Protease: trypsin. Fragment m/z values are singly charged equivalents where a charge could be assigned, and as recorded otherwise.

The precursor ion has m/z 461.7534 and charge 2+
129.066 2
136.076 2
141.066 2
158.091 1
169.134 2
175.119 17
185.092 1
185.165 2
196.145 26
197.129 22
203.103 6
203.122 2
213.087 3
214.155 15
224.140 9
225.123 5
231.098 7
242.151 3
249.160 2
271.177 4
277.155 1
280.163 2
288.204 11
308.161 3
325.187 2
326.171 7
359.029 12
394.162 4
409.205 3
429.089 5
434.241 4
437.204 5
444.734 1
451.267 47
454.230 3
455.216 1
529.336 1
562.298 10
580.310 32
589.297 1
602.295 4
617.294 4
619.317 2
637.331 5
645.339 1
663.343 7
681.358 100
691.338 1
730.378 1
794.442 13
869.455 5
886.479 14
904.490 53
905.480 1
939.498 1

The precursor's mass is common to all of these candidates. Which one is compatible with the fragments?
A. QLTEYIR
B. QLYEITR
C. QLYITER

A.

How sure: near certain
Marked peaks: y5 (681.358) | y3 (451.267) | y4 (580.310) | y1 (175.119) | a2 (214.155) | y6 (794.442) | y2 (288.204) | y4-H2O (562.298) | b2-H2O (224.140) | TE internal (231.098) | y5-H2O (663.343) | b3-NH3 (326.171) | TE-CO internal (203.103) | b2-NH3 (225.123) | TEY internal (394.162) | b5-H2O (617.294) | y3-NH3 (434.241) | y2-NH3 (271.177) | b2 (242.151) | b4-H2O (454.230) | TE-H2O internal (213.087) | YI-CO internal (249.160) | b3-H2O (325.187) | imm. Y (136.076) | y1-NH3 (158.091) | YI internal (277.155) | b4-NH3 (455.216) | b6-H2O (730.378)